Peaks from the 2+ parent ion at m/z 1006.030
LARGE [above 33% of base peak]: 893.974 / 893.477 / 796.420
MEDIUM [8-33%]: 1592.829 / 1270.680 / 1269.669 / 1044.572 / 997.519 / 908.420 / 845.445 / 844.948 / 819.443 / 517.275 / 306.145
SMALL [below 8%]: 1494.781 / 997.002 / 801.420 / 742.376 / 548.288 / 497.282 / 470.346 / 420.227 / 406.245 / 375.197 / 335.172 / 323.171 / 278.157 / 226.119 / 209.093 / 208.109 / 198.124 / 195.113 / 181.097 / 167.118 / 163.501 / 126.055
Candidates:
1) QPPPPPQPQPQPPQPQPR (90%)
Calculated monoisotopic mass: 2010.0435 Da; Bond coverage: 8 of 17; From protein: Myocyte-specific enhancer factor 2A (MEF2A, Q02078); Location: 430-447; Stretches of unproven order: Q1-P2, P6-Q7, P8-Q9, P10-Q11, P12-Q14, P15-R18
Ions assigned:
internal PP-CO	167.12
internal PP	195.11
a2	198.12
b2-H2O	208.11
b2-NH3	209.09
b2	226.12
b3-NH3	306.15
b3	323.17
b4	420.23
y4	497.28
b5	517.28
b7	742.38
y14^2	796.42
y7	819.44
y15^2	844.95
y15^2 13C	845.45
y16^2	893.48
y16^2 13C	893.97
parent-NH3^2	997.52
y9	1044.57
y11	1269.67
y11 13C	1270.68
y13	1494.78

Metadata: Biological source: Homo sapiens. MS2 fragmentation method: HCD.